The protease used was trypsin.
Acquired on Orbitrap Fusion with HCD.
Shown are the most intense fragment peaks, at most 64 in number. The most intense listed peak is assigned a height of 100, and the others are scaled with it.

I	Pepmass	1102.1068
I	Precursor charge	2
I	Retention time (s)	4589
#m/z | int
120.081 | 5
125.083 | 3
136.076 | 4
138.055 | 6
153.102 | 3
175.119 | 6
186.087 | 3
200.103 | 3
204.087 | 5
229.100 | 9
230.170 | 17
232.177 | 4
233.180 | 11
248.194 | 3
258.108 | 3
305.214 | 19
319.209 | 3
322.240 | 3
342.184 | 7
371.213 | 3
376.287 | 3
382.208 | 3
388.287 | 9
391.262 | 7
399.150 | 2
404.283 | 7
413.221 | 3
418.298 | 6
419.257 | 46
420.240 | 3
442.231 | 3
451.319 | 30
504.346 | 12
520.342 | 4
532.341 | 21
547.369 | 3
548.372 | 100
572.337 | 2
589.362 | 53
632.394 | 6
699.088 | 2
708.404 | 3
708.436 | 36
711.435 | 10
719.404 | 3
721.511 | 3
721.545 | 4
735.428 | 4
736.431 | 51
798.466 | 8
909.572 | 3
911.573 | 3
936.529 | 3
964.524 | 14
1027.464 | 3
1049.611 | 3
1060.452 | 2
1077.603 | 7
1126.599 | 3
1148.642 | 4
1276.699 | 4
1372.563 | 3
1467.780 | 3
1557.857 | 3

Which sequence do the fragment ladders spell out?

The precursor's neutral mass is 2202.199 Da, given m/z 1102.1068 and charge 2+.

y series read C-terminus first; origin at water plus a proton (19.018):
y1 451.319: +432.301 = K(+304.21)
y2 548.372: +97.053 = P
y3 711.435: +163.063 = Y
y4 798.466: +87.031 = S
y(n) 1126.599: +328.133 = an unread stretch
y(n) 1467.780: +341.181 = an unread stretch
The whole peptide (MH+) lies 735.43 above the last y ion, matching an unread stretch

b series (read from the N-terminus; start 1.007, a proton):
b1 419.257: +418.250 = N with the terminal +304.21
b2 532.341: +113.084 = L/I
b3 589.362: +57.021 = G
b4 736.431: +147.069 = F
b6 964.524: +228.093 = a gap that may be D + L/I, or E + V, or M + P, or N + N (this step gives no order)
b7 1077.603: +113.079 = L/I
b8 1148.642: +71.039 = A
b9 1276.699: +128.057 = Q

b 1276.699 plus y 798.466 differs from the neutral mass plus two protons by 129.05 = E

From these steps alone: [+304.2071]-NLGF[gap 228.093]LAQESYPK[+304.2071]. Each L may be isoleucine.

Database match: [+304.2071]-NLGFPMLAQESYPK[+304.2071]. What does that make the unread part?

- PM: calculated 228.093, observed 228.093
Total: 2202.200 Da calculated, 2202.199 Da from the precursor.

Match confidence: very strong, 99%
Assignments: 451.319 = y1 +K[+304.2071], 548.372 = y2 +P, 711.435 = y3 +Y, 798.466 = y4 +S, 1126.599 = y7 +AQE, 1467.780 = y10 +PML, 419.257 = b1 +[+304.2071]-N, 532.341 = b2 +L, 589.362 = b3 +G, 736.431 = b4 +F, 964.524 = b6 +PM, 1077.603 = b7 +L, 1148.642 = b8 +A, 1276.699 = b9 +Q, 572.337 = b3-NH3, 719.404 = b4-NH3, 391.262 = a1, 504.346 = a2, 708.436 = a4, 936.529 = a6, 1049.611 = a7, 200.103 = int(AQ), 229.100 = int(PM), 258.108 = int(QE), 342.184 = int(PML), 413.221 = int(PMLA), 442.231 = int(LAQE), 120.081 = imm F, 136.076 = imm Y, 305.214 = tag ion